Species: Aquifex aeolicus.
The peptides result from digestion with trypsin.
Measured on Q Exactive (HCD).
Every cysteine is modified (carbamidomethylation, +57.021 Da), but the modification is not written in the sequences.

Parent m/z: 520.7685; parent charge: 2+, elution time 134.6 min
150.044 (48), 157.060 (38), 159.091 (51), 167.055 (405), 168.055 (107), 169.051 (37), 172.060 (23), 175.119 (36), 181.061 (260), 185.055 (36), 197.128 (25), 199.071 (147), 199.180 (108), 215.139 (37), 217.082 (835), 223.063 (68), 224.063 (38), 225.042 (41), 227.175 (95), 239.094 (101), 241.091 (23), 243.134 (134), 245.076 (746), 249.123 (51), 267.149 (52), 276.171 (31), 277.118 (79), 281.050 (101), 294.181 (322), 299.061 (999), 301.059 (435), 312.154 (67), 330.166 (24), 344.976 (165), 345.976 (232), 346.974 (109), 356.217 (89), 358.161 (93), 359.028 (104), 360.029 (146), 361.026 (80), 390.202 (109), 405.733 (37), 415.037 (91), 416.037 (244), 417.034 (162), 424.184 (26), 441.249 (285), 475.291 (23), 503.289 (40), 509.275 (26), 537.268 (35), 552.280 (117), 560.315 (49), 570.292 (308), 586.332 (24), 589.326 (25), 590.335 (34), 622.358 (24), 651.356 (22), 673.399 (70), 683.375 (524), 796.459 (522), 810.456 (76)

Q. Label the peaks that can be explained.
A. 294.18 is y2; 441.25 is y3; 570.29 is y4; 683.38 is y5; 796.46 is y6; 245.08 is b2; 358.16 is b3; 276.17 is y2-H2O; 552.28 is y4-H2O; 217.08 is a2; 330.17 is a3; 356.22 is ELL internal; 390.20 is LEF internal; 424.18 is EFF internal; 503.29 is LLEF internal; 537.27 is LEFF internal

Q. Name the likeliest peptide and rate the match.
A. {"DELLEFFK": "99%"}

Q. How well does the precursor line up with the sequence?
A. By calculation the m/z is 520.7686, which means an error of -0.2 ppm.